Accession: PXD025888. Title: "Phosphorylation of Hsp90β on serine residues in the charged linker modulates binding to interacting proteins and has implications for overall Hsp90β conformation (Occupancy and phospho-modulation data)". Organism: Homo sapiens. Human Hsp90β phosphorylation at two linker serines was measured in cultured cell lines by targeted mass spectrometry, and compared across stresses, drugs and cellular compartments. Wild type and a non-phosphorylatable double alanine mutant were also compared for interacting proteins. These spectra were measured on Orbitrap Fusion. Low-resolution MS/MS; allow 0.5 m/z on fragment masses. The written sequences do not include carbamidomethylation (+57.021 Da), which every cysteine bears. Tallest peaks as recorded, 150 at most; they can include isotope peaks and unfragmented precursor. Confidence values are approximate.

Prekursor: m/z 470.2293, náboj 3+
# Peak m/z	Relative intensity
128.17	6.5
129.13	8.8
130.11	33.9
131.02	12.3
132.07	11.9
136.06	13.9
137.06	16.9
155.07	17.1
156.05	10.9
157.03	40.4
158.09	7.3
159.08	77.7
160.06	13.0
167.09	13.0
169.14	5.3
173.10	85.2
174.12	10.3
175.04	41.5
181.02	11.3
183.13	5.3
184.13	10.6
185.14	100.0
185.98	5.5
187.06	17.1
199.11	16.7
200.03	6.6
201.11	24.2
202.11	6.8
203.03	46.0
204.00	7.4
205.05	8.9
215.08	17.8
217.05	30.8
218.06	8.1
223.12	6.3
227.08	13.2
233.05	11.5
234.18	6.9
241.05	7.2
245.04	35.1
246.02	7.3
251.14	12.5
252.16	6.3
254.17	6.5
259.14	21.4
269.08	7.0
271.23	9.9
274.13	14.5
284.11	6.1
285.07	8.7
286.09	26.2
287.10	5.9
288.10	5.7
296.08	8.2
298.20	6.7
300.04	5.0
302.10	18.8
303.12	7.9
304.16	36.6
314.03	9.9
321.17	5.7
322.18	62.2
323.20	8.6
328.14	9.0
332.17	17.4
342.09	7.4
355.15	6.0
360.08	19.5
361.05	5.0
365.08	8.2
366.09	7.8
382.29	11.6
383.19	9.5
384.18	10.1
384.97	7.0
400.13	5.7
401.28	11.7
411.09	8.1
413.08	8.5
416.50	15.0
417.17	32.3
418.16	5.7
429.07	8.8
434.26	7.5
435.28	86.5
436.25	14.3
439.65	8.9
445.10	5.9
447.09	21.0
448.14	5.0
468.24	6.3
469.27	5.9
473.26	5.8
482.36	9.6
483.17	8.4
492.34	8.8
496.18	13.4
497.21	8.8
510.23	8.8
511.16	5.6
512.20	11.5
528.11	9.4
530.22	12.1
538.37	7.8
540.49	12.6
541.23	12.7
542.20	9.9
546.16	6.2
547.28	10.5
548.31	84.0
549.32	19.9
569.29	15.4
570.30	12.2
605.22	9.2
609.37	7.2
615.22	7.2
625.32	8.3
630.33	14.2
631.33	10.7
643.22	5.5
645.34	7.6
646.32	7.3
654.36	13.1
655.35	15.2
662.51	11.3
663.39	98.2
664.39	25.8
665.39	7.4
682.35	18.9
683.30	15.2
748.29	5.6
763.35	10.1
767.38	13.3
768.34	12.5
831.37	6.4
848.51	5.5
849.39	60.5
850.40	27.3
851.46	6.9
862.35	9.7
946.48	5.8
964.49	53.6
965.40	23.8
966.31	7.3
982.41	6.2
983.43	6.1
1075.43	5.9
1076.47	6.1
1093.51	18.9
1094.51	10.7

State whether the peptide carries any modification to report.
Yes, it has a heavy SILAC label on R11.

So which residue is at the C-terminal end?
Arginine, symbol R.

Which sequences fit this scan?
ISDEDWDIIHR(+10)
Estimated confidence: 99%

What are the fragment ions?
| m/z | ion |
|---|---|
| 185.14 | y1 |
| 322.18 | y2 |
| 435.28 | y3 |
| 548.31 | y4 |
| 663.39 | y5 |
| 332.17 | y5 2+ |
| 849.39 | y6 |
| 964.49 | y7 |
| 1093.51 | y8 |
| 547.28 | y8 2+ |
| 201.11 | b2 |
| 445.10 | b4 |
| 167.09 | y1-H2O |
| 304.16 | y2-H2O |
| 645.34 | y5-H2O |
| 183.13 | b2-H2O |
| 298.20 | b3-H2O |
| 173.10 | a2 |
| 417.17 | y3-H2O or a4 |
| 159.08 | imm(W) |
| 436.25 | y3 M+1 |
| 549.32 | y4 M+1 |
| 664.39 | y5 M+1 |
| 850.40 | y6 M+1 |
| 965.40 | y7 M+1 |
| 1094.51 | y8 M+1 |

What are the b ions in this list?
b2 and b4.

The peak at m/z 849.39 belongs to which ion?
m/z 849.39: y6, the last 6 residues (WDIIHR), charge 1+.

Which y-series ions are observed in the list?
y1, y2, y3, y4, y5, y6, y7 and y8.

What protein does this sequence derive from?
Peroxisomal multifunctional enzyme type 2 (HSD17B4, P51659), residues 111 to 121.